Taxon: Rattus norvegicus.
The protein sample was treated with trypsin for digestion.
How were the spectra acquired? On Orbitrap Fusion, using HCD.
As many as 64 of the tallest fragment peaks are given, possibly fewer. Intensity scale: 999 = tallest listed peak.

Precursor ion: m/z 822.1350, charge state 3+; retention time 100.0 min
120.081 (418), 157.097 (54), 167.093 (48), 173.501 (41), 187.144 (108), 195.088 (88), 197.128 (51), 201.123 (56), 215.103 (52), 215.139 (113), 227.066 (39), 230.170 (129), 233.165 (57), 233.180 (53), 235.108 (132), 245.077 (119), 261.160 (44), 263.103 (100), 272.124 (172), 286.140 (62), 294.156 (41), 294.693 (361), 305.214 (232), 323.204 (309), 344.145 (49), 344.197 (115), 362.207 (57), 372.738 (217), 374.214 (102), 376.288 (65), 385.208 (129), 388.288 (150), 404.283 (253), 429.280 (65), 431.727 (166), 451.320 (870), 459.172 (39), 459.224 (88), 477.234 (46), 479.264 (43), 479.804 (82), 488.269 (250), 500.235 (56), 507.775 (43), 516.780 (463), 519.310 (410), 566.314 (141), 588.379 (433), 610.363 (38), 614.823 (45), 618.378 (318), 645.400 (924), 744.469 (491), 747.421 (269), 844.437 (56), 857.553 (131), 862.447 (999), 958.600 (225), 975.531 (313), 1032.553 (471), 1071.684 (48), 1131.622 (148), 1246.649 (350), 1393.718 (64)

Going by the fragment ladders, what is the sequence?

The precursor has m/z 822.1350 and charge 3+, which gives a neutral mass of 2463.383 Da.

Reading from the C-terminal end, the y series starts at water plus a proton (19.018):
y1 451.320: +432.302 = K(+304.21)
y2 588.379: +137.059 = H
y3 645.400: +57.021 = G
y4 744.469: +99.069 = V
y5 857.553: +113.084 = L/I
y6 958.600: +101.047 = T
y7 1071.684: +113.084 = L/I
Delta mass, final y ion to intact peptide (MH+): 1392.71 = a gap of unknown composition

b series from the N-terminal end, starting value H+ (1.007):
b1 404.283: +403.276 = V with the terminal +304.21
b2 519.310: +115.027 = D
b3 618.378: +99.068 = V
b4 747.421: +129.043 = E
b5 862.447: +115.026 = D
b6 975.531: +113.084 = L/I
b7 1032.553: +57.022 = G
b8 1131.622: +99.069 = V
b9 1246.649: +115.027 = D
b10 1393.718: +147.069 = F

The matching sequence is (+304.21)-VDVEDLGVDFLTIVGHK(+304.21), which has a calculated mass of 2463.387 Da. The masses do not tell L from I, so that choice is not read from the ladders.

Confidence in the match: 99%
Fragment assignments: {"b5": 862.447, "y3": 645.400, "y1": 451.320, "y4": 744.469, "b7": 1032.553, "y2": 588.379, "imm(F)": 120.081, "b2": 519.310, "y2^2": 294.693, "b9": 1246.649, "b3": 618.378, "b6": 975.531, "y3^2": 323.204, "b4": 747.421, "b1": 404.283, "intact tag": 305.214, "y6": 958.600, "y4^2": 372.738, "internal GVD": 272.124, "b8": 1131.622, "internal DF-CO": 235.108, "y5": 857.553, "internal DLGV": 385.208, "internal ED": 245.077, "internal FLT-H2O": 344.197, "internal LT": 215.139, "internal LT-CO": 187.144, "internal DF": 263.103, "internal GH": 195.088, "y6^2": 479.804, "a1": 376.288, "y5^2": 429.280, "b10": 1393.718, "internal DLG": 286.140, "internal FL-CO": 233.165, "internal FLT": 362.207, "b5-H2O": 844.437, "internal GV": 157.097, "internal DV": 215.103, "internal LT-H2O": 197.128, "internal DVE": 344.145, "y7": 1071.684, "internal GH-CO": 167.093, "internal DFLT": 477.234, "internal FL": 261.160, "internal VGH": 294.156, "internal ED-H2O": 227.066, "internal DVED": 459.172}